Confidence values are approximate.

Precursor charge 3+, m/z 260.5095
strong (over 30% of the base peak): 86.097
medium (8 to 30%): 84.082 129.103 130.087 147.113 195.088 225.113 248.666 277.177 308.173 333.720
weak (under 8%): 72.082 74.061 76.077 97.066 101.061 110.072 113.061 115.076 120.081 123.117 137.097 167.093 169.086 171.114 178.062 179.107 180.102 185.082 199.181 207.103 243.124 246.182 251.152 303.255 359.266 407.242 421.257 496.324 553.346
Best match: LLGHLVK [0.99]
Mods: none
Calculated mass: 778.5065 Da
Matched intensity: 82%
Backbone bonds with an ion: 6 of 6
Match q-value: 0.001
Protein match: Aspartate--tRNA ligase, cytoplasmic (DARS1, P14868)
Protein positions: 375-381
Organism: Homo sapiens
Precursor neutral mass: 778.507 Da
Residues whose order the peaks leave open: none
Matched peaks: {"immonium V": 72.082, "y1++": 74.061, "immonium K-NH3": 84.082, "immonium L/I": 86.097, "immonium H": 110.072, "y1-H2O": 129.103, "y1-NH3": 130.087, "y1": 147.113, "GH-CO internal": 167.093, "LG internal": 171.114, "GH internal": 195.088, "a2": 199.181, "y2": 246.182, "y4++": 248.666, "HL internal": 251.152, "y5++": 277.177, "LGH internal": 308.173, "y6++": 333.720, "y3": 359.266, "GHLV internal": 407.242, "b4": 421.257, "y4": 496.324, "y5": 553.346}

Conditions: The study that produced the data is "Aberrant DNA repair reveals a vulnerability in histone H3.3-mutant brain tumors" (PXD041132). Species of origin: Homo sapiens. Sample conditions: strain: U2OS; material: cells (histone gel bands from total extract). The protease used was trypsin. Setup: Q Exactive HF, HCD.